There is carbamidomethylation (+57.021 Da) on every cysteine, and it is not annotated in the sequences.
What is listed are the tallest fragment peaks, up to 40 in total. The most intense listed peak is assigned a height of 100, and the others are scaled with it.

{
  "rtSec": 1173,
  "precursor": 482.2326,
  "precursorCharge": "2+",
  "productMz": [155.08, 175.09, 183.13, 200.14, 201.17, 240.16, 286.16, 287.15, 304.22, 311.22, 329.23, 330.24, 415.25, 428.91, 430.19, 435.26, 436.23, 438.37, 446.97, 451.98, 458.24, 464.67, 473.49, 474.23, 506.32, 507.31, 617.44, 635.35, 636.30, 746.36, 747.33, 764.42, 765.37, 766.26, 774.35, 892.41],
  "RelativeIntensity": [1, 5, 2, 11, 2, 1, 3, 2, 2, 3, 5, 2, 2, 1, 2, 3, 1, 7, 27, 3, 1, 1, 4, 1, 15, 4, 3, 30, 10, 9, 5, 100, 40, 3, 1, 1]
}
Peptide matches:
#1 AKEEAMER	0.99
Theoretical neutral mass: 962.4491 Da; Precursor mass error: +1.6 ppm; Matched intensity: 89%; Bond coverage: 7 of 7
Assignments: y1 (175.09); y2 (304.22); y3 (435.26); y4 (506.32); y5 (635.35); y6 (764.42); y7++ (446.97); b2 (200.14); b3 (329.23); b4 (458.24); y2-H2O (286.16); y5-H2O (617.44); y6-H2O (746.36); b2-NH3 (183.13); b3-H2O (311.22); precursor-H2O++ (473.49); y3 iso1 (436.23); y4 iso1 (507.31); y5 iso1 (636.30); y6 iso1 (765.37)

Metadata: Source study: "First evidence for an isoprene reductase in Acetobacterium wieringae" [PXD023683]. Conditions of this sample: organism: enrichment culture (Acetobacterium wieringae and Comamonas sp.); material: cells; medium: H2/bicarbonate minimal medium; treatment: isoprene; time: 10 days. The protease used was trypsin. Recorded with HCD fragmentation (instrument: Orbitrap Fusion Lumos). Fragment m/z values are accurate only to about 0.5.